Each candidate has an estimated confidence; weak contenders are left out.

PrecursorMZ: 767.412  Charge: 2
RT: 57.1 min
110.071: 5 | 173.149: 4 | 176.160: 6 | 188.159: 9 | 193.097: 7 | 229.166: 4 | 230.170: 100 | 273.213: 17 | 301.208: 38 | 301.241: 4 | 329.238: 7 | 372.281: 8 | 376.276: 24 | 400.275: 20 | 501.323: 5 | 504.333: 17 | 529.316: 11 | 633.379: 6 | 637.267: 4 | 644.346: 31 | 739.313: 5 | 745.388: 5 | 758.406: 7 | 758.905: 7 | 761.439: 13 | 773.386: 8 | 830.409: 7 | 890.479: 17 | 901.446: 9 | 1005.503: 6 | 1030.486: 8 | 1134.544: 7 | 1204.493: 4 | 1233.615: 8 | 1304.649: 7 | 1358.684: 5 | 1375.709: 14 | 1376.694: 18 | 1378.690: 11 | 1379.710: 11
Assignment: (tmt)-AVEDEGAEQK(tmt) (very strong, 99%)
PTMs: a TMT 6/10/11-plex tag on the N-terminus and a TMT 6/10/11-plex tag on K10; Molecular formula: C59[13C]8H110N14[15N]2O24; Monoisotopic mass: 1532.8088 Da; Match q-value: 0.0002; Neutral mass: 1532.809 Da; Order not fixed by the main ion series: none
Ions assigned:
* 230.170 = intact tag
* 273.213 = a1
* 301.208 = b1
* 372.281 = a2
* 376.276 = y1
* 400.275 = b2
* 501.323 = a3
* 504.333 = y2
* 529.316 = b3
* 633.379 = y3
* 644.346 = b4
* 745.388 = a5
* 758.406 = precursor-H2O^2
* 758.905 = precursor-NH3^2
* 761.439 = y5
* 773.386 = b5
* 830.409 = b6
* 890.479 = y6
* 901.446 = b7
* 1005.503 = y7
* 1030.486 = b8
* 1134.544 = y8
* 1233.615 = y9

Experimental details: The material is from Canis lupus familiaris. Experimental condition: material: blood plasma. Enzymatic digestion was performed using trypsin. Instrument | Q Exactive Plus.